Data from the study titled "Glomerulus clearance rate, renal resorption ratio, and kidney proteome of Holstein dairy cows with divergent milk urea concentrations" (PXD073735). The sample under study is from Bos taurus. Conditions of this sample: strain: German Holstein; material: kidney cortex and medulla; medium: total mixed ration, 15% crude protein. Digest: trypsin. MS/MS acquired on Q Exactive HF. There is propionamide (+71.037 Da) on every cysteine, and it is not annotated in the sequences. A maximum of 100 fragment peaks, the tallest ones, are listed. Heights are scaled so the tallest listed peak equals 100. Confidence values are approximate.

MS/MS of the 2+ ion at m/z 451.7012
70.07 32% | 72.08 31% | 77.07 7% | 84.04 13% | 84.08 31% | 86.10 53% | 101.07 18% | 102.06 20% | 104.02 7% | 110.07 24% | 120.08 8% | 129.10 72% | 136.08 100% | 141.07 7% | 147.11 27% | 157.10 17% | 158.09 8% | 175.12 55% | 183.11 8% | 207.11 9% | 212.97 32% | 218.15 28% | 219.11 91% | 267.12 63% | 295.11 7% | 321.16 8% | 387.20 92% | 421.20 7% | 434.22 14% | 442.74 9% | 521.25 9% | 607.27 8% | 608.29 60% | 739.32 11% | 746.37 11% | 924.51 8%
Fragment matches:
84.08 → immonium K-NH3
129.10 → y1-H2O
136.08 → immonium Y
147.11 → y1
218.15 → y2
267.12 → a2
295.11 → b2
434.22 → y4
521.25 → y5
608.29 → y6
739.32 → y7
Putative peptide: YMSSTDAK (confidence 99%)
Mods: none | Theoretical neutral mass: 901.3851 Da | Precursor mass error: +3.0 ppm | Share of listed intensity explained: 42% | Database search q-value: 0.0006 | From protein: Protein unc-45 homolog A (UNC45A, A0AAA9T3T4)